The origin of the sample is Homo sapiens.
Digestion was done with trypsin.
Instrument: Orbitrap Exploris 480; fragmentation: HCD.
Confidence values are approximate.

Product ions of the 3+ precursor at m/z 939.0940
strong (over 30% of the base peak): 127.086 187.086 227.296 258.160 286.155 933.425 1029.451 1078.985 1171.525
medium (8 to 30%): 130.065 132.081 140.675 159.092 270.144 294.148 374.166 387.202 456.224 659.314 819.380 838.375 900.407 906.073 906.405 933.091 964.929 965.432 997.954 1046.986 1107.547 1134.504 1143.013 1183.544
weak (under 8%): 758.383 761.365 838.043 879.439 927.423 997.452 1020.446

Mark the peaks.
159.092 is immonium W; 258.160 is a2; 286.155 is b2; 294.148 is y2; 374.166 is TSGQ internal; 387.202 is b3; 456.224 is b4-H2O; 659.314 is b6; 758.383 is b7; 761.365 is y13++; 879.439 is y7; 900.407 is y15++; 906.073 is y23+++; 906.405 is y23+++ isotope; 933.091 is parent-H2O+++; 933.425 is parent-NH3+++; 964.929 is y16++; 965.432 is y16++ isotope; 997.452 is y17-CH4SO++; 997.954 is y17-CH4SO++ isotope; 1020.446 is y17-H2O++; 1029.451 is y17++; 1046.986 is y18-CH4SO++; 1078.985 is y18++; 1107.547 is y9; 1134.504 is y19-NH3++; 1143.013 is y19++; 1171.525 is y20++

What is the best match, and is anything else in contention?
VWTSGQVEEYDLDADDINSRVEM[Oxidation]K, 99%